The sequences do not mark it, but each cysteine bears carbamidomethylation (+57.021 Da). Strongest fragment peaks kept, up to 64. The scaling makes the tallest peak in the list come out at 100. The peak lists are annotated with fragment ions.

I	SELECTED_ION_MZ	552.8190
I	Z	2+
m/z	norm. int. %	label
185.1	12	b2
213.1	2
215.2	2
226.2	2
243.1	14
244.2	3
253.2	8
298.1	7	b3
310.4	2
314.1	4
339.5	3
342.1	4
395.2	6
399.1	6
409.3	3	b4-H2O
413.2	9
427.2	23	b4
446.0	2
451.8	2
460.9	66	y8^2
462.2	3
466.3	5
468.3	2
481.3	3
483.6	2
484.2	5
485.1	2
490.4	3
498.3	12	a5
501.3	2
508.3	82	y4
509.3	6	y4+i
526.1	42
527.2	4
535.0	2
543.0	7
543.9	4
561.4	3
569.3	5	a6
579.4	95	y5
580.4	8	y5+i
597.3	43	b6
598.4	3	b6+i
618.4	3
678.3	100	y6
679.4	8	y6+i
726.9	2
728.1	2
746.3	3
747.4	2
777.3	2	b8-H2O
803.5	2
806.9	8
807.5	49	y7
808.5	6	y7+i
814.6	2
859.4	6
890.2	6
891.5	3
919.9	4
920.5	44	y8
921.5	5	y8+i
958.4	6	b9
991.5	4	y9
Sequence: LALEVAPTYK - 0.99
Elemental formula: C52H85N11O15; Monoisotopic mass: 1103.6227 Da; Precursor error: +0.7 ppm; Bonds covered: 7 of 9; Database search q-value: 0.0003; Protein: Carbamoyl phosphate synthase arginine-specific large chain, chloroplastic (CARB, B9EXM2); Residues: 588-597; Neutral mass: 1103.623 Da

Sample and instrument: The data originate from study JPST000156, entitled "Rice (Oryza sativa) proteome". organism=Oryza sativa. Shotgun proteogenomics of undifferentiated cultured rice cells to build a proteome database that maps peptides to the rice genome and finds novel gene features. Tryptic digests were analysed unfractionated or after strong cation exchange or isoelectric focusing fractionation. Conditions of this sample: material: undifferentiated cultured cells; extract: tryptic digest. Enzymatic digestion was performed using trypsin. Instrument = LTQ Orbitrap. Fragment m/z values are accurate only to about 0.5.